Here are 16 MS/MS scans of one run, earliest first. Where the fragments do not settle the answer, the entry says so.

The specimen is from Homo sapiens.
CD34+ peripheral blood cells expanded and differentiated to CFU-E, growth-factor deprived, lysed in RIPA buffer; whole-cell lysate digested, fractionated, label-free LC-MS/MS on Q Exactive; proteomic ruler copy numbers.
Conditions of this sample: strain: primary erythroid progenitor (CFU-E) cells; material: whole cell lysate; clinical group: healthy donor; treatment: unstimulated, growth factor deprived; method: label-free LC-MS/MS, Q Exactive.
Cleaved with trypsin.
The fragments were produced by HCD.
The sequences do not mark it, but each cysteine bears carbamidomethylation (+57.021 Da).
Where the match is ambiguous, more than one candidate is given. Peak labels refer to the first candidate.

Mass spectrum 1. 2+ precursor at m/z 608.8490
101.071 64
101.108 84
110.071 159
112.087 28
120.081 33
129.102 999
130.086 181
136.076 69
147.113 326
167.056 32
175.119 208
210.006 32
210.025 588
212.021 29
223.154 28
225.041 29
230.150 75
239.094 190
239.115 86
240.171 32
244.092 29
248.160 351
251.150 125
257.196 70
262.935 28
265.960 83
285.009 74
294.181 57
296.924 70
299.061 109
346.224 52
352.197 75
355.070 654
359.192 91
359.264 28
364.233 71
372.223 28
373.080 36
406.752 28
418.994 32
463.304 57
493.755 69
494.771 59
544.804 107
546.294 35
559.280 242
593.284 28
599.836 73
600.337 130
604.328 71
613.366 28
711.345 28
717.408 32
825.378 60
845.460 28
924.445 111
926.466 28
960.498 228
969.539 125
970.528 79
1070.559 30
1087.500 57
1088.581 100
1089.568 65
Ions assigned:
y1-18 129.102
y2 248.160
y1 147.113
y8 960.498
y1-17 130.086
p-17(2+) 600.337
b8 969.539
y9(2+) 544.804
y9 1088.581
y3-18 359.192
a1 101.108
y2-18 230.150
p-18(2+) 599.836
y5 604.328
b2 257.196
immonium Q 101.071
y6 717.408
b2-17 240.171
b5 613.366
b3 372.223
Best candidate: KKDQINIETK
Chance of being right: 99%
Alternatives: none close
Measured neutral mass: 1215.683 Da

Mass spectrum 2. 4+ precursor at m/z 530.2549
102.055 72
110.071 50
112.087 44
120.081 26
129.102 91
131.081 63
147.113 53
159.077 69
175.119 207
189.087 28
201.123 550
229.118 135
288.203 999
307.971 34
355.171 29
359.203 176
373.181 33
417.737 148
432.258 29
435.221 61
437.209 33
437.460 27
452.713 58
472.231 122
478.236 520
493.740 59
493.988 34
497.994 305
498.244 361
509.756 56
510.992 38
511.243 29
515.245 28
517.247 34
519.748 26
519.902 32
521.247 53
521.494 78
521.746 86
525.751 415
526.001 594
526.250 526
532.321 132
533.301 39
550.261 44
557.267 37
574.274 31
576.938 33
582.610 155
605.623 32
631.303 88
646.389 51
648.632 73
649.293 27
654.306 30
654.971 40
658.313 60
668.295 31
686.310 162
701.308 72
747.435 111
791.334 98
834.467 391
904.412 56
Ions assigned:
p-17(4+) 526.001
p-17(4+) iso1 526.250
y10(3+) 478.236
p-18(4+) 525.751
y15(4+) iso1 498.244
y15(4+) 497.994
y1 175.119
y5(2+) 359.203
b6 686.310
y13(3+) 582.610
int REW 472.231
b15(3+) 648.632
a1 102.055
b11(2+) 701.308
y9(3+) 435.221
a6 658.313
y7(2+) 509.756
y11(3+) 521.247
y12(3+) 550.261
immonium R-17 112.087
b5 557.267
b3 373.181
y13(4+) 437.209
b12(3+) 519.902
b14(3+) 605.623
b6-18 668.295
y8(2+) 574.274
y3 432.258
b3-18 355.171
a2 189.087
y13(4+) iso1 437.460
Best candidate: ESRPSEEREWDREKER
Chance of being right: 99%
Alternatives: none close
Measured neutral mass: 2116.990 Da

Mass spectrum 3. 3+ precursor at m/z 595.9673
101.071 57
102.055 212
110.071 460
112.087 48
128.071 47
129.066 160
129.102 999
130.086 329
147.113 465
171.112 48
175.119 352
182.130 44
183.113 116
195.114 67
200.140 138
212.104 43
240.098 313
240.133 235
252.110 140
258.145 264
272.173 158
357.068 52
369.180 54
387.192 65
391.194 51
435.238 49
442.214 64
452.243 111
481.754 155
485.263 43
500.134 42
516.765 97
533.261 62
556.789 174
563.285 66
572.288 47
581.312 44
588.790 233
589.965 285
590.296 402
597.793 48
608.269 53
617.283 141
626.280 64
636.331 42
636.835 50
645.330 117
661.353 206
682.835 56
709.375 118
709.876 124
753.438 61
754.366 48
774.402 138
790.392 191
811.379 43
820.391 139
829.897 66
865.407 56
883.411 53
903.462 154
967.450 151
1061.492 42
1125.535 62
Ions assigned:
y1-18 129.102
y1 147.113
p-17(3+) 590.296
y1-17 130.086
b2 240.098
p-18(3+) 589.965
y2-18 258.145
immonium E 102.055
y5 661.353
y6 790.392
y7 903.462
b13(2+) 820.391
y11(2+) iso1 709.876
y11(2+) 709.375
y10(2+) 645.330
y7(2+) 452.243
y8(2+) 516.765
b9(2+) 563.285
y3-17 387.192
b5 626.280
b7(2+) 442.214
y4 533.261
b9 1125.535
immonium Q 101.071
b11-18(2+) 682.835
b7-18 865.407
b6-17(2+) 369.180
b5-18 608.269
b7 883.411
y10-18(2+) iso1 636.835
b6 754.366
y9-17(2+) 572.288
a2 212.104
b13-18(2+) 811.379
y10-18(2+) 636.331
Best candidate: [-17.0265]-QQEKEKELEKEQEK
Chance of being right: 99%
Alternatives: none close
Measured neutral mass: 1784.880 Da

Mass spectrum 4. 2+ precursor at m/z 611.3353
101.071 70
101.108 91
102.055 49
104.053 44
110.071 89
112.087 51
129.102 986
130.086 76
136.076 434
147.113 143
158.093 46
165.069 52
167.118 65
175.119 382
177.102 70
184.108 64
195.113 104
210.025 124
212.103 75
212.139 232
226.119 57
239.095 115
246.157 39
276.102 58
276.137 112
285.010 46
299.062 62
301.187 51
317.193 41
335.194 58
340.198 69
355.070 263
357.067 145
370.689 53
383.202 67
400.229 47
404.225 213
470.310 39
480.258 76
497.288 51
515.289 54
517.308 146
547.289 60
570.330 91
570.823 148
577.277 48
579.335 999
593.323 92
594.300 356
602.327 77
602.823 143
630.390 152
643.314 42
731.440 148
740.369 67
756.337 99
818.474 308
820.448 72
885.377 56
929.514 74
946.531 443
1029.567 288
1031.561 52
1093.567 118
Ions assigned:
p-64(2+) 579.335
y9 946.531
y1 175.119
y8 818.474
y10-64 1029.567
b2-64 212.139
y4 404.225
y6 630.390
y7 731.440
y5 517.308
p-17(2+) 602.823
y10 1093.567
b2 276.137
a1 101.108
p-18(2+) 602.327
immonium Q 101.071
b3-64 340.198
y10(2+) 547.289
y10-64(2+) 515.289
immonium R-17 112.087
y1-17 158.093
immonium M 104.053
y3 317.193
y2 246.157
Best candidate: KM[+15.9949]QSTLISAAR
Chance of being right: 99%
Alternatives: none close
Measured neutral mass: 1220.656 Da

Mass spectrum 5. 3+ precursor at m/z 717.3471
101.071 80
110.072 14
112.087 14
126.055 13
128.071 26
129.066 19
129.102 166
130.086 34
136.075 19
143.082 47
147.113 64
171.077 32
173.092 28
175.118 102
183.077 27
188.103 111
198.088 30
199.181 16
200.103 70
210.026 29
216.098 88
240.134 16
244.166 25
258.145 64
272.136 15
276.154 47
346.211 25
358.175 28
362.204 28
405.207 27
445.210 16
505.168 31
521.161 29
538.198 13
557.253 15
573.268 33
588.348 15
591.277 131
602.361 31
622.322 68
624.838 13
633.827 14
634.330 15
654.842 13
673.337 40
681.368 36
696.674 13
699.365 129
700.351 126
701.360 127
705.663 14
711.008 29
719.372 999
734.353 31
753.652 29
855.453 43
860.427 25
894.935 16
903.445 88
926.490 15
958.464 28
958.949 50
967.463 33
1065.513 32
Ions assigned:
y1-18 129.102
a2 188.103
b2 216.098
y15(2+) 903.445
immonium Q 101.071
y1 147.113
y2-18 258.145
y16-17(2+) 958.949
y2 276.154
y1-17 130.086
y16(2+) 967.463
y6 734.353
b2-18 198.088
p-18(3+) 711.008
y16-18(2+) 958.464
y15-17(2+) 894.935
Best candidate: NTQSNEDLKQEKSELEEK isolated at M+1
Chance of being right: 90%
Alternatives: none close
Measured neutral mass: 2149.019 Da (M+1 peak)

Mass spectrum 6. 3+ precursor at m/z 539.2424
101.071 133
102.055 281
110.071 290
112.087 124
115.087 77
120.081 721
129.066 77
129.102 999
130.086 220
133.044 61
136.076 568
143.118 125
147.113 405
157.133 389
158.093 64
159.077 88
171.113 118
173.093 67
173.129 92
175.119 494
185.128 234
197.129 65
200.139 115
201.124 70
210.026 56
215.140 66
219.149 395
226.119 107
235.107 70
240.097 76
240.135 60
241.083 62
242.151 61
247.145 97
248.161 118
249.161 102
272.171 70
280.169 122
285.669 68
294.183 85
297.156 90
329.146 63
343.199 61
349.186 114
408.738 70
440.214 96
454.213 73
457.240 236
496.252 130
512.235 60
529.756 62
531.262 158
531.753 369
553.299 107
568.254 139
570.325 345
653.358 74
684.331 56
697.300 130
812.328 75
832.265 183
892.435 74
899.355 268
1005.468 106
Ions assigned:
y1-18 129.102
immonium F 120.081
y1 147.113
b5 570.325
immonium E 102.055
y7 899.355
b4 457.240
y1-17 130.086
y4 568.254
immonium Q 101.071
y5 697.300
b2 200.139
b5-17 553.299
b4-17 440.214
y2 294.183
y6 812.328
b6-64 653.358
y3 454.213
b5(2+) 285.669
int AEQ 329.146
immonium C(cam) 133.044
Best candidate: KAEQLM[+15.9949]SDENCFK
Chance of being right: 99%
Alternatives: none close
Measured neutral mass: 1614.705 Da

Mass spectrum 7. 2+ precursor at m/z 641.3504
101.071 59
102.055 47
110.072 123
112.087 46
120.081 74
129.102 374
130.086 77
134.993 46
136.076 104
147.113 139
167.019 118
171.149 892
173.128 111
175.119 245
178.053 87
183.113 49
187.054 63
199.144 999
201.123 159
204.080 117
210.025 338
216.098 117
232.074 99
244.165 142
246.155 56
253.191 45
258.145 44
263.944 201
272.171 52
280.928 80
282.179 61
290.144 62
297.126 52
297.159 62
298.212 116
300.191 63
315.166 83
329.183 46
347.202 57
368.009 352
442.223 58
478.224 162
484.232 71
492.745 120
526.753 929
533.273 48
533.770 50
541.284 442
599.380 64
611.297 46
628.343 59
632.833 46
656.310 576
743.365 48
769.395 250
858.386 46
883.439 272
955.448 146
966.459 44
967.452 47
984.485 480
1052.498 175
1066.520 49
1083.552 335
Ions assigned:
b2 199.144
a2 171.149
y6 656.310
y9 984.485
y5 541.284
y10 1083.552
y8 883.439
y7 769.395
y1 175.119
int VT 201.123
immonium H 110.072
y9(2+) 492.745
int TN 216.098
b3 298.212
int VT-28 173.128
int VTN 315.166
y9-17(2+) 484.232
int VVT 300.191
int VVT-18 282.179
y8(2+) 442.223
y3 347.202
y2 246.155
y10-17(2+) 533.770
int VT-18 183.113
y10-17 1066.520
y10-18(2+) 533.273
y9-17 967.452
p-17(2+) 632.833
immonium R-17 112.087
int TNL 329.183
Best candidate: VVVTNLN[+0.9840]GHTAR
Chance of being right: 99%
Alternatives: none close
Measured neutral mass: 1280.686 Da

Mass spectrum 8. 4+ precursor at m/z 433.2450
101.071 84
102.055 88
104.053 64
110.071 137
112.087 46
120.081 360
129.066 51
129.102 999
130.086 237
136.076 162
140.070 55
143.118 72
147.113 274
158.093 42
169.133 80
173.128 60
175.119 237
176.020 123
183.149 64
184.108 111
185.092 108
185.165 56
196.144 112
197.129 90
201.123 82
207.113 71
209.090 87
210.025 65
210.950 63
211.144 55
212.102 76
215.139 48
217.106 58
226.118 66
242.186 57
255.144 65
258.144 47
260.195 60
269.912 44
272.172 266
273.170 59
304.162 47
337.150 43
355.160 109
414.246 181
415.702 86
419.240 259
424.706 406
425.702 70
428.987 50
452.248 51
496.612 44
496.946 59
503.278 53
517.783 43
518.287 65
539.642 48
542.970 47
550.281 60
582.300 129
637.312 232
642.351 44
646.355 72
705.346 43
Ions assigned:
y1-18 129.102
immonium F 120.081
y1 147.113
y1-17 130.086
y9(2+) 582.300
immonium E 102.055
immonium Q 101.071
y10(2+) 646.355
b2-17 226.118
y4-17 518.287
y2 260.195
y12(3+) iso1 496.946
y2-18 242.186
p-17(4+) 428.987
immonium R-17 112.087
y12(3+) 496.612
y8(2+) 517.783
Best candidate: NKPVKELRDDQFLK
Chance of being right: 90%
Alternatives: none close
Measured neutral mass: 1728.951 Da

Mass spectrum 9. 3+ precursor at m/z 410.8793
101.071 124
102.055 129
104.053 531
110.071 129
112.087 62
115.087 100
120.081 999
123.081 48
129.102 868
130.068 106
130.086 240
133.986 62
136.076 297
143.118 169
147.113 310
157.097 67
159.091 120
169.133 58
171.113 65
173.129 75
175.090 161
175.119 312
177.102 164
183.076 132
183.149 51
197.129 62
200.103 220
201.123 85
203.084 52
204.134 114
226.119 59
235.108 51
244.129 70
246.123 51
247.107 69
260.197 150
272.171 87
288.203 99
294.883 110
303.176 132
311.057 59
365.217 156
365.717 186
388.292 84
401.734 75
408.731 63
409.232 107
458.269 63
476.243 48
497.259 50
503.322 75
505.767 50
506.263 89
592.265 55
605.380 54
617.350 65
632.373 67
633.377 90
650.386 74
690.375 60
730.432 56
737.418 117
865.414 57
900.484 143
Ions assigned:
immonium F 120.081
y1-18 129.102
immonium M 104.053
y1 147.113
immonium Y 136.076
y1-17 130.086
a2 175.090
y2 260.197
y7 900.484
immonium Q 101.071
y6 737.418
y8-17(2+) 506.263
y3 388.292
y4 503.322
y5 650.386
y5-18 632.373
b2 203.084
y8-18(2+) 505.767
Best candidate: MAQYSFDKLK
Chance of being right: 99%
Alternatives: none close
Measured neutral mass: 1229.616 Da

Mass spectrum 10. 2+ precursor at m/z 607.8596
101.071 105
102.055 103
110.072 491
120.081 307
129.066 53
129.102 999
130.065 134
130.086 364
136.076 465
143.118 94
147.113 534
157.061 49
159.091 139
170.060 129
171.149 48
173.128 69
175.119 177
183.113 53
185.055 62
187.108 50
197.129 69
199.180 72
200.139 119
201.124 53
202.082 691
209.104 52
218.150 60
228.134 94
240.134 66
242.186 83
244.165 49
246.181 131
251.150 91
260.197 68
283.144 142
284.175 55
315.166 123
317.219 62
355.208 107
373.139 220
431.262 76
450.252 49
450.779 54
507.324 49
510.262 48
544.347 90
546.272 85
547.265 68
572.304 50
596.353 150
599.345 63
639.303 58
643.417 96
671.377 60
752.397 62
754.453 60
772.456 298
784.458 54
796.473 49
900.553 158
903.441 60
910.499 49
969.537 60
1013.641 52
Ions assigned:
y1-18 129.102
b2 202.082
y1 147.113
y1-17 130.086
y7 772.456
y8 900.553
y2 246.181
b3 315.166
immonium E 102.055
y6 643.417
y5 544.347
y4 431.262
p-17(2+) 599.345
b2-17 185.055
y3 317.219
b9 969.537
y7-18 754.453
b6 671.377
b7 784.458
y8(2+) 450.779
y9 1013.641
b5 572.304
y9(2+) 507.324
Best candidate: SNLKEVLNAVK
Chance of being right: 99%
Alternatives: none close
Measured neutral mass: 1213.705 Da

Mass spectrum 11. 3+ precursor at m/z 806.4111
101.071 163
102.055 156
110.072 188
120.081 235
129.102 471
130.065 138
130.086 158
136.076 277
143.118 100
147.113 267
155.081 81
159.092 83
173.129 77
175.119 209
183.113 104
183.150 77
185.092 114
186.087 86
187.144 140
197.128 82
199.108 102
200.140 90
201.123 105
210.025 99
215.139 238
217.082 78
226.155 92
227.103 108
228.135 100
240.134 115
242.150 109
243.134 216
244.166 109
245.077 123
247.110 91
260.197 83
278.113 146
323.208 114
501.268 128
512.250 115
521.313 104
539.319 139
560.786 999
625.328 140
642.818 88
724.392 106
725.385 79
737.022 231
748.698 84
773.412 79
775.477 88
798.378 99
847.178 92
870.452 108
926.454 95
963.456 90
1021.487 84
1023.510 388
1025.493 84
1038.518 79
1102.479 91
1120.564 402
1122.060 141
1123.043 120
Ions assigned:
y10(2+) 560.786
y10 1120.564
y9 1023.510
immonium Y 136.076
a2 215.139
b2 243.134
y1 175.119
immonium Q 101.071
immonium E 102.055
b20(2+) 1122.060
y5 625.328
y9(2+) 512.250
b7 870.452
y6 724.392
y8 926.454
Best candidate: LEEKLQELEANPPSDVYLSSR
Chance of being right: 90%
Alternatives: none close
Measured neutral mass: 2416.211 Da

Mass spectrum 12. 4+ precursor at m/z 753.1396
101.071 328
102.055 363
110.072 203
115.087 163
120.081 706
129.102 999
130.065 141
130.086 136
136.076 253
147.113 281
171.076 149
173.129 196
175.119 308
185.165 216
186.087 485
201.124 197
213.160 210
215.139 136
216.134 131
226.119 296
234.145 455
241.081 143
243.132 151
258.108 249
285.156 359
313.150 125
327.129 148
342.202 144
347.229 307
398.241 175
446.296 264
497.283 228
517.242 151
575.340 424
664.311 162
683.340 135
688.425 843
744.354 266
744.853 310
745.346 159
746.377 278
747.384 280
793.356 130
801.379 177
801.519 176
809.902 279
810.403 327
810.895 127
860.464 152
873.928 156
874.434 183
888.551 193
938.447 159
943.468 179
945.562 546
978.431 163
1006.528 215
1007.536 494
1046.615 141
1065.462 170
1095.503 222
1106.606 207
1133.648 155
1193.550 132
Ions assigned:
y1-18 129.102
y6 688.425
immonium F 120.081
y9 945.562
y19-17(2+) 1007.536
y2 234.145
y5 575.340
immonium E 102.055
immonium Q 101.071
b14(2+) iso1 810.403
b13-17(2+) 744.853
y3 347.229
int PQ 226.119
y1 147.113
b14(2+) 809.902
b13-18(2+) 744.354
y4 446.296
int QE 258.108
b20-18(2+) 1095.503
int VL-28 185.165
int VL 213.160
int SI 201.124
int SI-28 173.129
y8 888.551
b15(2+) iso1 874.434
b14-17(2+) 801.379
y7 801.519
b9 1065.462
b8 978.431
b5 664.311
b16(2+) 938.447
b15(2+) 873.928
y11 1133.648
b4 517.242
int IE 243.132
int IEV 342.202
y10 1046.615
y1-17 130.086
y4-17(2+) 215.139
int PQSIQE 683.340
b10 1193.550
y2-18 216.134
b6 793.356
int PQS 313.150
Best candidate: KICDFENASKPQSIQESTGSIIEVLSK isolated at M+1
Chance of being right: 90%
Alternatives: none close
Measured neutral mass: 3008.529 Da (M+1 peak)
Probable second peptide in the scan: GQVLVFLGQSEGLR/2 at m/z 751.92, with y1 175.119, b2 186.087, b3 285.156, b4 398.241, y7 746.377, y9 1006.528

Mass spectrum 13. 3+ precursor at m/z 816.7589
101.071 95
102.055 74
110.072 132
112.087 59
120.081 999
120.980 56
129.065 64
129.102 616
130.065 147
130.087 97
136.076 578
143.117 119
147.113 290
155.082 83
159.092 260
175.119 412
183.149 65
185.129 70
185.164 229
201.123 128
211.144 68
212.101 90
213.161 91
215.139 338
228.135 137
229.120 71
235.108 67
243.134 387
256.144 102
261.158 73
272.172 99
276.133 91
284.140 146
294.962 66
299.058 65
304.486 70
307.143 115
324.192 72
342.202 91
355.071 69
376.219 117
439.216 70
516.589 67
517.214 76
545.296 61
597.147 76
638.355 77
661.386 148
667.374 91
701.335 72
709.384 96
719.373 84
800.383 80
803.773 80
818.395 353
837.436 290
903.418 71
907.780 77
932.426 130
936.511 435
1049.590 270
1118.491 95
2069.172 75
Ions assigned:
immonium F 120.081
y1-18 129.102
immonium Y 136.076
y9 936.511
b2 243.134
a2 215.139
y1 147.113
y8 837.436
y10 1049.590
immonium W 159.092
int LV-28 185.164
int PW 284.140
int VQ 228.135
y2-17 201.123
y4 376.219
int PW-28 256.144
y1-17 130.087
y7 709.384
immonium Q 101.071
b3 342.202
int LV 213.161
int FQ 276.133
int NP 212.101
int GP 155.082
y6 638.355
a1 102.055
b3-18 324.192
int AY 235.108
Best candidate: ELVFQTGPENPWLVQAYVSAAK isolated at M+1
Chance of being right: 85%
Alternatives: none close
Measured neutral mass: 2447.255 Da (M+1 peak)

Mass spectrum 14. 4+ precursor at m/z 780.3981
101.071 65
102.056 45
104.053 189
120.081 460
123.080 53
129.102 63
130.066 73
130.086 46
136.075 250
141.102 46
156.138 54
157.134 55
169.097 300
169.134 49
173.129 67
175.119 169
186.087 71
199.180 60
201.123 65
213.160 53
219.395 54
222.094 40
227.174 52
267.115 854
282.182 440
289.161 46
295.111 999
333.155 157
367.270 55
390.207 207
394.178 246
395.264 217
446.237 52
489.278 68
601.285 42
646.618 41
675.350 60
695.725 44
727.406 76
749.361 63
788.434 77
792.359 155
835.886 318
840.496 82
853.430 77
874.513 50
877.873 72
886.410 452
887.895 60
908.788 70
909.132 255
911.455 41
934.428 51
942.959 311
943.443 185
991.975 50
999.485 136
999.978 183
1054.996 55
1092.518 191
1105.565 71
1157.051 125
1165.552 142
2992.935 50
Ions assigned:
b2 295.111
a2 267.115
immonium F 120.081
y16(2+) 886.410
int PAL 282.182
y15(2+) 835.886
y17(2+) 942.959
int PA 169.097
immonium Y 136.075
b3 394.178
int PALI 395.264
y4 390.207
immonium M 104.053
y18(2+) iso1 999.978
y1 175.119
int FGQ 333.155
y14(2+) 792.359
y21(2+) 1165.552
y18(2+) 999.485
y21-17(2+) 1157.051
b7 788.434
int GQ 186.087
y25(3+) 908.788
y5 489.278
int VT-28 173.129
immonium Q 101.071
int VT 201.123
int LI-28 199.180
b6 675.350
y19-17(2+) 1054.996
int LI 227.174
int IFGQ 446.237
y17-17(2+) 934.428
y8 874.513
int PA-28 141.102
y3 289.161
immonium E 102.056
y11-18(2+) 601.285
Best candidate: MYVPALIFGQLLTSSNYDDDEKKVTGGR isolated at M+1
Chance of being right: 90%
Alternatives: none close
Measured neutral mass: 3117.563 Da (M+1 peak)

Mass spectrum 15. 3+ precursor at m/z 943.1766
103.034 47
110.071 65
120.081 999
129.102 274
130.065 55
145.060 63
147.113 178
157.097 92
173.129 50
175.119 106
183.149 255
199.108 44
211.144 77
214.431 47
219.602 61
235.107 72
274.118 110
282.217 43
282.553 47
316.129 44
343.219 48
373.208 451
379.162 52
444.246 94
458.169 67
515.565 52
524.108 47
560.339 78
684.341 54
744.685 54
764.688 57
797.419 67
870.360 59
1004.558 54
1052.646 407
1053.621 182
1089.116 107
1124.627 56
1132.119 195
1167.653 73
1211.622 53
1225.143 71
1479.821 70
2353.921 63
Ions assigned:
immonium F 120.081
y3 373.208
y10 1052.646
y1-18 129.102
int PI-28 183.149
y22(2+) 1132.119
y1 147.113
b3-18 274.118
y4 444.246
int PI 211.144
y23(2+) 1167.653
int SF 235.107
immonium H 110.071
b2 145.060
b4 379.162
Best candidate: GSFSNASGLFEIHGATVVPIVSVLAPEK isolated at M+1
Chance of being right: 90%
Alternatives: none close
Measured neutral mass: 2826.508 Da (M+1 peak)

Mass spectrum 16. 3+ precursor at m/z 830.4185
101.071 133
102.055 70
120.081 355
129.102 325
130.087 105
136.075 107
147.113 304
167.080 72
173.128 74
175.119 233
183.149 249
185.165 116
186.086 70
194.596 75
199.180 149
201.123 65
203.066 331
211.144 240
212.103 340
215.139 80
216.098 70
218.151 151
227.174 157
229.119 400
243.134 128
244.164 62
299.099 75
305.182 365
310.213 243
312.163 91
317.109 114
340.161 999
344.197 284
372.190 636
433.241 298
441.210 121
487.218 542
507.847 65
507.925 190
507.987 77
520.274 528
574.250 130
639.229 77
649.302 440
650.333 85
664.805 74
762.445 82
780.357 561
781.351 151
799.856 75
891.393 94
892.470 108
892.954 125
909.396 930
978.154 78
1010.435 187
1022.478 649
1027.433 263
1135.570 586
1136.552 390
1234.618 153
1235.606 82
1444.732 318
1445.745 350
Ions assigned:
int PNQ 340.161
y9 909.396
y10 1022.478
b3-17 372.190
y11 1135.570
y8 780.357
b4-17 487.218
y6 520.274
int ID 229.119
y3 305.182
immonium F 120.081
int NP 212.103
int DS 203.066
y1-18 129.102
y1 147.113
y5 433.241
b9-17 1027.433
int PL-28 183.149
int PLV 310.213
int PL 211.144
int IL 227.174
y12 1234.618
y2 218.151
int IL-28 199.180
a1 101.071
b5-17 574.250
int LE 243.134
int DSN 317.109
y17(2+) 892.470
y1-17 130.087
y9-18 891.393
int LE-28 215.139
int DSN-18 299.099
immonium E 102.055
int SGA 216.098
y2-17 201.123
Best candidate: QFIDSNPNQPLVILEMESGASAK isolated at M+1
Chance of being right: 75%
Alternatives: Q[+0.9840]FIDSNPNQPLVILEMESGASAK (prob. 10%)
Measured neutral mass: 2488.234 Da (M+1 peak)